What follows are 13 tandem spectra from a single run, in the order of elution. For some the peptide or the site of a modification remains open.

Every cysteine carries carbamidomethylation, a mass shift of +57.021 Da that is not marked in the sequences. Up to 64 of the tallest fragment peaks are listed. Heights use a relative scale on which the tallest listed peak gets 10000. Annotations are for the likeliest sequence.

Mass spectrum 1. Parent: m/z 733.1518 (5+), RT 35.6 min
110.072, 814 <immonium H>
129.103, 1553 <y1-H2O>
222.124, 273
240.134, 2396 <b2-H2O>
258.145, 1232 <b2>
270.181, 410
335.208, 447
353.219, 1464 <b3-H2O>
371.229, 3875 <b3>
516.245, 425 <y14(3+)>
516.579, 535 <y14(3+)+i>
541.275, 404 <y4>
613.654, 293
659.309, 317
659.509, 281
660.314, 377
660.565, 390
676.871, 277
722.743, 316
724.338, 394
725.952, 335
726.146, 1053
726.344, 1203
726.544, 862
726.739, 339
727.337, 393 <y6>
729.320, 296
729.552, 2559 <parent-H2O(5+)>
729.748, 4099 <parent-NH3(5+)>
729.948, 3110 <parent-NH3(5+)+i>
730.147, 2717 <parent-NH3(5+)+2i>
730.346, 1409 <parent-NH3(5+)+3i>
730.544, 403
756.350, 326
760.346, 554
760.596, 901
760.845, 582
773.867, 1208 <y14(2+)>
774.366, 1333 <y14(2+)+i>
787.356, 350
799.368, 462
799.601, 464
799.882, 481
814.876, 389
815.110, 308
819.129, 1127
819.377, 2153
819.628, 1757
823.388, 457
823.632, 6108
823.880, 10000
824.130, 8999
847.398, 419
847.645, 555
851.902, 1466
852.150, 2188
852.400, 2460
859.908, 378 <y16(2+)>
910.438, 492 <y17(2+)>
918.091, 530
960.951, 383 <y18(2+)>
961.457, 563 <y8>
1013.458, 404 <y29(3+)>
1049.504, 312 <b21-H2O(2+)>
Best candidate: EKLPGVGGGNN(+0.98)N(+0.98)KEHAHTTTAPTTATNHPADQHEK, 20% or EKLPGVGGGN(+0.98)NN(+0.98)KEHAHTTTAPTTATNHPADQHEK, 20% or EKLPGVGGGN(+0.98)N(+0.98)NKEHAHTTTAPTTATNHPADQHEK, 20% or EKLPGVGGGN(+0.98)NNKEHAHTTTAPTTATNHPADQHEK with an M+1 precursor, 10% or other, 30%

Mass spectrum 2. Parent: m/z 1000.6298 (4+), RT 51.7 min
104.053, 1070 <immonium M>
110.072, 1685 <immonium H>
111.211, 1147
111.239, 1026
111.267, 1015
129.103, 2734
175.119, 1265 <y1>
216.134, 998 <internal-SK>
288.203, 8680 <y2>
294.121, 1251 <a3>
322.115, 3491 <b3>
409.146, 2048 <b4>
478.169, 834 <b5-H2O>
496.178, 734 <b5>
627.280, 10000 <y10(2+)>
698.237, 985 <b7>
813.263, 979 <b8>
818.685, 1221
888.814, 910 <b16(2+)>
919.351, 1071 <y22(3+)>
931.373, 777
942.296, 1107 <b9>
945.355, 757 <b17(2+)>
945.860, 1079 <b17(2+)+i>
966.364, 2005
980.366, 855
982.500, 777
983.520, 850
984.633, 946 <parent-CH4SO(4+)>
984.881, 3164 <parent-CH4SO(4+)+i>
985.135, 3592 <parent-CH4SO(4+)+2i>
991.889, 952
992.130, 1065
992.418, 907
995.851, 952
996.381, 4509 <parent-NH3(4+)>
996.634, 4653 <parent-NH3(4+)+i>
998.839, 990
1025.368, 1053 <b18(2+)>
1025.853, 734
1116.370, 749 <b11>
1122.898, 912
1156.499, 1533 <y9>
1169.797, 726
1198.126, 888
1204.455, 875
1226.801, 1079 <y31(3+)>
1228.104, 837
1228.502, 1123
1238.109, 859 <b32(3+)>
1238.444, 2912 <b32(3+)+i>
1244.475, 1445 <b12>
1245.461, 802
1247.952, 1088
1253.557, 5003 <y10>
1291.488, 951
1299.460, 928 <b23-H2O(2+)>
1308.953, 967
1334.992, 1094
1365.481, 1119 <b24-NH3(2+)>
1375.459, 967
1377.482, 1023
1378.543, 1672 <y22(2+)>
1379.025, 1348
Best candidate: S(-18.01)DHSSSDDESSKPCCDLCM(+15.99)CTASMPPQCHCADIR, 15% or S(-18.01)DHSSSDDESSKPCCDLCMCTASM(+15.99)PPQCHCADIR, 15% or SD(-18.01)HSSSDDESSKPCCDLCM(+15.99)CTASMPPQCHCADIR, 10% or other, 60%
Localization is not certain.

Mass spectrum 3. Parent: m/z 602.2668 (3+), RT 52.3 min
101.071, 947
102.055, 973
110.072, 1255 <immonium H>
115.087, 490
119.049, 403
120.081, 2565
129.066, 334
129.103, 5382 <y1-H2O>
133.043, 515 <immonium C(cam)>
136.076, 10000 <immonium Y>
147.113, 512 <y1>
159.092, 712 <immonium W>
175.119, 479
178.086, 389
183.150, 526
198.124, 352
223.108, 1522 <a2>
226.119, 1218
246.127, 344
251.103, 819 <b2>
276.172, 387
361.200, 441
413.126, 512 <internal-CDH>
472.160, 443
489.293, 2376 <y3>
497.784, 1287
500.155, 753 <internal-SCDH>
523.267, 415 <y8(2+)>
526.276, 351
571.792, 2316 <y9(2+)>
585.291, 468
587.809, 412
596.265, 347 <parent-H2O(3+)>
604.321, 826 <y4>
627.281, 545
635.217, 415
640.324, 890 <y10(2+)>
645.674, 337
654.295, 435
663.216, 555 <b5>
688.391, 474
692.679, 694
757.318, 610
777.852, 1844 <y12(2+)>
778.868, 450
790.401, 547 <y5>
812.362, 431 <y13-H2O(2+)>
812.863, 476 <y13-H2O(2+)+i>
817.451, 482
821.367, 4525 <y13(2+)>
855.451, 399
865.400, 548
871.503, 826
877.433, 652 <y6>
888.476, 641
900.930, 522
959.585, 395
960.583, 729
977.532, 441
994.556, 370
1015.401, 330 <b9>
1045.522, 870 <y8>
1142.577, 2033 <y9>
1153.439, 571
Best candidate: YSCDHPPASWDWRK, 99%

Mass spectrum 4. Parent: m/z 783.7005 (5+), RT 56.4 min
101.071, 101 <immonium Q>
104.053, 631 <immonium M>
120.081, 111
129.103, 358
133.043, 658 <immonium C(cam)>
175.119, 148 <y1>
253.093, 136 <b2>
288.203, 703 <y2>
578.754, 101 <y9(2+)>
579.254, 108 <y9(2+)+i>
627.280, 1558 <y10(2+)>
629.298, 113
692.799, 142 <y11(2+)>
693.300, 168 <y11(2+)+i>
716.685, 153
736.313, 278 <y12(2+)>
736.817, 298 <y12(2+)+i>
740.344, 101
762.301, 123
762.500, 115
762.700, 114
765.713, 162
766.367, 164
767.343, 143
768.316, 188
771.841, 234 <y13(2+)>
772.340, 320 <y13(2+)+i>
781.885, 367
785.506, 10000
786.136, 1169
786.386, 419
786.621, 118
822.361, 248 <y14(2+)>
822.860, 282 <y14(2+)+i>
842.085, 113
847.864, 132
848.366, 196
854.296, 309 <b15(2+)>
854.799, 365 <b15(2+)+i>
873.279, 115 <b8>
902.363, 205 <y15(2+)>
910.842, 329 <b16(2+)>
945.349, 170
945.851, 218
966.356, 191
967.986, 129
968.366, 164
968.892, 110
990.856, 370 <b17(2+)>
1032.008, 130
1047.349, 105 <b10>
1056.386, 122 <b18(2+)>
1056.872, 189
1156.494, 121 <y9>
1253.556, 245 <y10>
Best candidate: DHSSSDDESSKPCCDLCMCTASMPPQCHCADIR, 90%

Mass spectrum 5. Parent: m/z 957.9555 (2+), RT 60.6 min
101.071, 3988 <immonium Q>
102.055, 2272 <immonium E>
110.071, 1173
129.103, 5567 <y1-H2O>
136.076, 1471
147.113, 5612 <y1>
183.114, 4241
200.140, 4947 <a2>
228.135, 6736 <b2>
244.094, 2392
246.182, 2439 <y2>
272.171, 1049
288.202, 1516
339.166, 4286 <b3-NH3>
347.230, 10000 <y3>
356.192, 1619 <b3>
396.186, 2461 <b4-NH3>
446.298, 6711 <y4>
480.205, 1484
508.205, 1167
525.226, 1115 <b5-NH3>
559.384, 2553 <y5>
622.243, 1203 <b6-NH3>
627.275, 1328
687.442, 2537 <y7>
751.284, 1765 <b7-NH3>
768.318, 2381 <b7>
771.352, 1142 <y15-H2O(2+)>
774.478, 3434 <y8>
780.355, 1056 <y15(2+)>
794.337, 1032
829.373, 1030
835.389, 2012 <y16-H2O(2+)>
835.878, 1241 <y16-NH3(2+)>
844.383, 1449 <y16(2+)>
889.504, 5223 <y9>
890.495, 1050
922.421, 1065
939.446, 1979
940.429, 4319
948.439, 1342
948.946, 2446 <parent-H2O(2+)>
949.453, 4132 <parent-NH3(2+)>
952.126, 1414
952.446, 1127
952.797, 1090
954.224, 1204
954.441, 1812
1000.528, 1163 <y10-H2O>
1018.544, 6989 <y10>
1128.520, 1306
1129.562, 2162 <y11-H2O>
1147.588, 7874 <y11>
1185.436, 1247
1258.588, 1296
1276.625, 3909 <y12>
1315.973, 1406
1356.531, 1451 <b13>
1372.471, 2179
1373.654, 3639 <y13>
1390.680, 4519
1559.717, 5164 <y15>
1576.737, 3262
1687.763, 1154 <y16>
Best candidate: NLQGEN(-17.03)EEEDSGAIVTVK, 40% or NLQ(-17.03)GENEEEDSGAIVTVK, 20% or other, 40%
Localization is not certain.

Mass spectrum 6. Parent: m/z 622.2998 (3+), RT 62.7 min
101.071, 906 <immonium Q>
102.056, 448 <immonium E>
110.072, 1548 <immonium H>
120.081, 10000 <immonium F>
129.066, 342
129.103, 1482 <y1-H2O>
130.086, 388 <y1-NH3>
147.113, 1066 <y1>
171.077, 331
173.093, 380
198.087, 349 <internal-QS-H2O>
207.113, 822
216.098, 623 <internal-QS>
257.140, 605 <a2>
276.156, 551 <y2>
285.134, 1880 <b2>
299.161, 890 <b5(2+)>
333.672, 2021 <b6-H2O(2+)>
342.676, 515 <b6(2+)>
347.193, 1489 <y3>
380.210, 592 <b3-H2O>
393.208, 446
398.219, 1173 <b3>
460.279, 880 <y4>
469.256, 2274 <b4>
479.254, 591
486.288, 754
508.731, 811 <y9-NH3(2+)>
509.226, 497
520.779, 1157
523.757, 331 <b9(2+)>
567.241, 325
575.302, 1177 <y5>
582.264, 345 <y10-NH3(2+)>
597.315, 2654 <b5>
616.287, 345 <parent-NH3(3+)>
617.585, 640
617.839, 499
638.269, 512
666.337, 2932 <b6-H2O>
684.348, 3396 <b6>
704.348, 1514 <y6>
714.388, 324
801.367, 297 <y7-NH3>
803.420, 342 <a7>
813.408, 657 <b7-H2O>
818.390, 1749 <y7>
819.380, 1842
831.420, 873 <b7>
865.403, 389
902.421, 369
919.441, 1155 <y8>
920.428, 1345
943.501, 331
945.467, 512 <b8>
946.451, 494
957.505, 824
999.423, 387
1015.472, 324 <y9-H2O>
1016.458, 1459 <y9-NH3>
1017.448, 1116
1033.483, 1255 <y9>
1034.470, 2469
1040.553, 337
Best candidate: HFLAQSFNTNEDIAEK with an M+1 precursor, 85% or other, 15%

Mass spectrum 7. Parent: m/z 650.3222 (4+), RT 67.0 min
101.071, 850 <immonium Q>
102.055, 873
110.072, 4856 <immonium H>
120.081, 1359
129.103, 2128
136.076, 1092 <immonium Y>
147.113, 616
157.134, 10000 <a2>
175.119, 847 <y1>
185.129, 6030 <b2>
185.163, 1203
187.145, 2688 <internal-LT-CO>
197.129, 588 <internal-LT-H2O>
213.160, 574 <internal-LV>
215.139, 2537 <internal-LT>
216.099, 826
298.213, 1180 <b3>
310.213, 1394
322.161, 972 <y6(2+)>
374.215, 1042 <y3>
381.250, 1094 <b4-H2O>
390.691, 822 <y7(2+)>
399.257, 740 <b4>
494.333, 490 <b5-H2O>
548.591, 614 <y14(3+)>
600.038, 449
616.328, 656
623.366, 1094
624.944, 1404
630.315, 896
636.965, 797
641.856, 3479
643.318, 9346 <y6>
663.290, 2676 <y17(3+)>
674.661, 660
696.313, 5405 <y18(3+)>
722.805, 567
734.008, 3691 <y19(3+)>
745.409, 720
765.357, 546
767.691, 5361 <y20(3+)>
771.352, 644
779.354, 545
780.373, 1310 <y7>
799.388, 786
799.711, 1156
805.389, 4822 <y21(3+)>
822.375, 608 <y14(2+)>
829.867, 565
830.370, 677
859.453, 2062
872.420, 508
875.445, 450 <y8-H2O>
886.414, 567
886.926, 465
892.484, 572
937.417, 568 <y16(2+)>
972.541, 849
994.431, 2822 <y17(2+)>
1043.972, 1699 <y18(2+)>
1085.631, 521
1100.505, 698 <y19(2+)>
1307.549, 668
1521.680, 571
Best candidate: AILTLVNN(+0.98)DDRDSYNLHPGDAQR, 45% or AILTLVNNDDRDSYN(+0.98)LHPGDAQR, 35% or AILTLVN(+0.98)NDDRDSYNLHPGDAQR, 10%
Localization is not certain.

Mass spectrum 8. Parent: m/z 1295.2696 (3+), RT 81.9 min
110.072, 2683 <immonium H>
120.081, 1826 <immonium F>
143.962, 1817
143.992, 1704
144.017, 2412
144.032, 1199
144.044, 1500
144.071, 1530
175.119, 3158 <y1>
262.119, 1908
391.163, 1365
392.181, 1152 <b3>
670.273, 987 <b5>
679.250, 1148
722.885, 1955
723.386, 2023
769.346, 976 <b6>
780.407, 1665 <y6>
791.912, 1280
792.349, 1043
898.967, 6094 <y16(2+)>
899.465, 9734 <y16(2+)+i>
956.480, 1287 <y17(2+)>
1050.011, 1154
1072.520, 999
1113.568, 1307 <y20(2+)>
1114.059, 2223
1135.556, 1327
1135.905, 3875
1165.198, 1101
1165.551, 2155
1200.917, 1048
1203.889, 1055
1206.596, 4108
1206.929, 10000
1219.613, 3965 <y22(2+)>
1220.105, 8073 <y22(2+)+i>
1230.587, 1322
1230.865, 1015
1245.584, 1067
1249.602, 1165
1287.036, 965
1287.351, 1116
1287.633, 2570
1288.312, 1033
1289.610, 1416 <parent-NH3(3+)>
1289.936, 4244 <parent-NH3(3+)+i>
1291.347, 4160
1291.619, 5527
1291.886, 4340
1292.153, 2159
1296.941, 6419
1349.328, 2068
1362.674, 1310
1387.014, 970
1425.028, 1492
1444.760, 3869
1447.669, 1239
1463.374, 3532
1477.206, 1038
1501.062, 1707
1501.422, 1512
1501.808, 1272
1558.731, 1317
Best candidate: IYDYDVYNDLGDPDKGEN(+0.98)HARPVLGGNDTFPYPR, 70% or IYDYDVYNDLGDPDKGENHARPVLGGN(+0.98)DTFPYPR, 15% or other, 15%
Localization is not certain.

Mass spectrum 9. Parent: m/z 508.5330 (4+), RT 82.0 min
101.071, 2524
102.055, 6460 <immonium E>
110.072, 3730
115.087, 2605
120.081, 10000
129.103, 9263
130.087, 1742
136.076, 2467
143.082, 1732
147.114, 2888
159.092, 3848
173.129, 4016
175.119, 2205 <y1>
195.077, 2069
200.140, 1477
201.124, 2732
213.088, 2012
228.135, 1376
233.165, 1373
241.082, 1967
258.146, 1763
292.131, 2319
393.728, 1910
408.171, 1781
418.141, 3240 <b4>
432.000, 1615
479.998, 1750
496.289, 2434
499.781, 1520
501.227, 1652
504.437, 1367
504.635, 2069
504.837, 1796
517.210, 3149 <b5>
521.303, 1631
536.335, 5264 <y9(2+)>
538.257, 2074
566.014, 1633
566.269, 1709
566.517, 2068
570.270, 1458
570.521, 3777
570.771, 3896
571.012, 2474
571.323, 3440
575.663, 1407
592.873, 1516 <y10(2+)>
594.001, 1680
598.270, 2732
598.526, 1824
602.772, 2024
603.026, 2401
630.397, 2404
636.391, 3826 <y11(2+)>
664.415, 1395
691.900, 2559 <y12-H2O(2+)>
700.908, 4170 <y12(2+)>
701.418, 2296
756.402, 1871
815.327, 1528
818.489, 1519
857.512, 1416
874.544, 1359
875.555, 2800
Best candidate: CADAVIESLGLDIKKIER with an M+1 precursor, 90%

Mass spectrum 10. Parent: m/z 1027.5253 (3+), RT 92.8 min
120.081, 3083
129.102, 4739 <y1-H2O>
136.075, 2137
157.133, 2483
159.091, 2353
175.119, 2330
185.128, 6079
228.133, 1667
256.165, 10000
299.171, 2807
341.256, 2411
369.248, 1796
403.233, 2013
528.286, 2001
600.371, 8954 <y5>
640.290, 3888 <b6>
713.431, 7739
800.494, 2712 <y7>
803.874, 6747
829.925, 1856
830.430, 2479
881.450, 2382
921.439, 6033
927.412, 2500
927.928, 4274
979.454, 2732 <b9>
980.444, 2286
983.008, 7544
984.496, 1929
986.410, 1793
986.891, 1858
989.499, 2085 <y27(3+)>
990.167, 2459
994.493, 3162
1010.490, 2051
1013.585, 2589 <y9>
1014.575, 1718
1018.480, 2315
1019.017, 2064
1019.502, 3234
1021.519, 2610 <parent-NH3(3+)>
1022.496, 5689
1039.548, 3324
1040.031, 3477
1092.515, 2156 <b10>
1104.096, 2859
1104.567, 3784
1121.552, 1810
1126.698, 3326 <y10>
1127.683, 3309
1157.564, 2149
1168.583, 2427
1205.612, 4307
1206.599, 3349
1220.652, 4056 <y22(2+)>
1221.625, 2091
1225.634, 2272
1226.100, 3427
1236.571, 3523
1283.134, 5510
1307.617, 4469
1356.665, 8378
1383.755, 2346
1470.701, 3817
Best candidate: LPEDANPNQISCTLEN(+0.98)GVLNVTVPKVEK with an M+1 precursor, 75% or other, 25%

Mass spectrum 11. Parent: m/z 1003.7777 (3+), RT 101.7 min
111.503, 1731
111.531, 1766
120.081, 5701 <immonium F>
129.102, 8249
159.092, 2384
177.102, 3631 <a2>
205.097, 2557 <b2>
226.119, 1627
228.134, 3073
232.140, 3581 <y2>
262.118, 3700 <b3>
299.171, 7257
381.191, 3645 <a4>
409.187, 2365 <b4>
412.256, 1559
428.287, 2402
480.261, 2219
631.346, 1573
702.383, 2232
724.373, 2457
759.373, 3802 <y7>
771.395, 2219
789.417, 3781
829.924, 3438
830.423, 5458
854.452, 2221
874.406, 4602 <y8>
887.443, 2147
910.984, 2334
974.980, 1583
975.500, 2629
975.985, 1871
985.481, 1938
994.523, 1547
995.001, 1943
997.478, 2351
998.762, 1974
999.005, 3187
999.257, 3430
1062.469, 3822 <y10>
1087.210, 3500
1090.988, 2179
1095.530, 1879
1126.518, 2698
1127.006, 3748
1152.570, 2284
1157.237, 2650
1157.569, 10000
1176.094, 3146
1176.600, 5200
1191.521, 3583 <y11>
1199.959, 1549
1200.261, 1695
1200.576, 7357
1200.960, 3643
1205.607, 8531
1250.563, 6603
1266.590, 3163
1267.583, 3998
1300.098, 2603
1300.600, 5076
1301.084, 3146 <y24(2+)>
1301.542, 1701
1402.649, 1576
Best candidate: GFGFVTFASENSM(+15.99)KDAIEGMN(+0.98)GQNLDGR, 90%

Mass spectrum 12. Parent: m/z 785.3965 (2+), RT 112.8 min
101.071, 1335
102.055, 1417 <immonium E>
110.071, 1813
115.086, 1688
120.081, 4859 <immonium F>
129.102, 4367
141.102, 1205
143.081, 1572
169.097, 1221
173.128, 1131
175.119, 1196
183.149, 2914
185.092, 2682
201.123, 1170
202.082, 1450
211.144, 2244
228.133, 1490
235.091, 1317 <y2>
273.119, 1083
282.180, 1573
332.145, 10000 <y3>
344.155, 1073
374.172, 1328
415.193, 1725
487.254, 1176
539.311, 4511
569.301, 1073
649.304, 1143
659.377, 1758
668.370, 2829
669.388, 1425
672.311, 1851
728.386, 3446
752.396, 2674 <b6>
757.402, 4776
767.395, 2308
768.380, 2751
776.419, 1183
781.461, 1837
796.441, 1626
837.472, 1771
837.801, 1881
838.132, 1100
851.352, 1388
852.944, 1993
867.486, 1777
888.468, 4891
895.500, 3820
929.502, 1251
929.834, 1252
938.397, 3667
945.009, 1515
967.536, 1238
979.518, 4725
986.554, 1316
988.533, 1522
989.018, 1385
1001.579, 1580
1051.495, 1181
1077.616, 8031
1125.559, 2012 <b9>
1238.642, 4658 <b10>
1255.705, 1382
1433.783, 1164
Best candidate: KESLFFPFELPSE, 70% or other, 30%

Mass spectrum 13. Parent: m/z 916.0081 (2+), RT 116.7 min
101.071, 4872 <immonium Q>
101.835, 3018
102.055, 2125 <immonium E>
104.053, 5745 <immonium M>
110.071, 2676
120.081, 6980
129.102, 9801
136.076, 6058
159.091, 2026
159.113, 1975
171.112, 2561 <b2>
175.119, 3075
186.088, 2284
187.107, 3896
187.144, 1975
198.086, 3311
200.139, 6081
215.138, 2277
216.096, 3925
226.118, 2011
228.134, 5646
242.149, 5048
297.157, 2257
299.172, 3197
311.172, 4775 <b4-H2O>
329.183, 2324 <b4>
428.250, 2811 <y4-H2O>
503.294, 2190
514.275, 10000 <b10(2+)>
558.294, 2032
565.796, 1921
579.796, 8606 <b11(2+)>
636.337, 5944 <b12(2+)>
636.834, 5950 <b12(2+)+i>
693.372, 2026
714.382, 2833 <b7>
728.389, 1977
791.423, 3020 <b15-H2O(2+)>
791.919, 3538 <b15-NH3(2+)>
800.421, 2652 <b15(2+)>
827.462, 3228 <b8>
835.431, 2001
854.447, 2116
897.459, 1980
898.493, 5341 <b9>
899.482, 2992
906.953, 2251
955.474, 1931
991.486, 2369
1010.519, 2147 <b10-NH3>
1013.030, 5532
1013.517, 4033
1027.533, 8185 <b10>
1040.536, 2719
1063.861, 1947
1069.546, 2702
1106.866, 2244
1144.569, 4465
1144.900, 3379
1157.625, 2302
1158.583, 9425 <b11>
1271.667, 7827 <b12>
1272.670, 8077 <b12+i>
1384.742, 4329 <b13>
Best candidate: VASAKQELAEMILQSVL with an M+1 precursor, 99%

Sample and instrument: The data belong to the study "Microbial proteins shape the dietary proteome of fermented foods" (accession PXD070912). Conditions of this sample: material: tempeh; extract: SDS lysate, S-Trap tryptic peptides. Digestion protease: trypsin. The peptide ions were fragmented by HCD; the mass spectrometer was Orbitrap Exploris 480.